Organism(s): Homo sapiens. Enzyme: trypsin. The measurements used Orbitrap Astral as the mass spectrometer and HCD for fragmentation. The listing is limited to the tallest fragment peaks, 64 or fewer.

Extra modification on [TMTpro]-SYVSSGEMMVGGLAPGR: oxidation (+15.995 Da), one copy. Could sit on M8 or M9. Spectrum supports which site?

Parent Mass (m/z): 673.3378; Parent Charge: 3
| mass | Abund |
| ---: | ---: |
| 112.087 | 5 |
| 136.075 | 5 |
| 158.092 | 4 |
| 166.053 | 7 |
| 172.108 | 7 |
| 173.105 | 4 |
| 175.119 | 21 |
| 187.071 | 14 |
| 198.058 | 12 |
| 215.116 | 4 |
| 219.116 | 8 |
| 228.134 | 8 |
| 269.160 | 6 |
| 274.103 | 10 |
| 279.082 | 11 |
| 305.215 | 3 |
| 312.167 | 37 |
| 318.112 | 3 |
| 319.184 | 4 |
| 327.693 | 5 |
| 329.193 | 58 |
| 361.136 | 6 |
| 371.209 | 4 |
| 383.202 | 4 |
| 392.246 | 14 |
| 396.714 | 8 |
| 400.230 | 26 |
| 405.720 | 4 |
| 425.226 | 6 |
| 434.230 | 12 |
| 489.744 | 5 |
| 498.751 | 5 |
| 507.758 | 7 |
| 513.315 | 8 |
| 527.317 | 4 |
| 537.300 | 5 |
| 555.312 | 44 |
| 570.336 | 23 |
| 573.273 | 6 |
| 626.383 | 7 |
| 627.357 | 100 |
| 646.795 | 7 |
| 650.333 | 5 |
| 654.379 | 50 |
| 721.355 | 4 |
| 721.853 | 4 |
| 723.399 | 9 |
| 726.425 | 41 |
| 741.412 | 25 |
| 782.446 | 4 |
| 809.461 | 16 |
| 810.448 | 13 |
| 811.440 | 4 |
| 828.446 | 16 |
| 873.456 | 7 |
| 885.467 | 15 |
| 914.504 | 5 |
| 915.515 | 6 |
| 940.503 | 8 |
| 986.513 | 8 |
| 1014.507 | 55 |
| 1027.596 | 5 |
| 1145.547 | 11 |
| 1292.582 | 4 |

The residue carrying it is M9: [TMTpro]-SYVSSGEMM[Oxidation]VGGLAPGR. Agreement with y9 at 873.456 and b8 at 1145.547 is found for M9 but not for M8.

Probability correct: 99%
Explained peaks: 112.087: imm R-NH3, 136.075: imm Y, 158.092: y1-NH3, 175.119: y1, 187.071: internal GE, 215.116: y2-NH3, 228.134: internal GGL, 274.103: internal SGE, 279.082: internal MM[Oxidation], 305.215: intact tag, 312.167: y3-NH3, 318.112: internal GEM, 329.193: y3, 361.136: internal SSGE, 383.202: y4-NH3, 392.246: b1, 400.230: y4, 513.315: y5, 527.317: a2, 537.300: b2-H2O, 555.312: b2, 570.336: y6, 626.383: a3, 627.357: y7, 654.379: b3, 723.399: b4-H2O, 726.425: y8, 741.412: b4, 809.461: y9-CH4SO, 828.446: b5, 873.456: y9, 885.467: b6, 940.503: y10-CH4SO, 986.513: a7, 1014.507: b7, 1145.547: b8, 1292.582: b9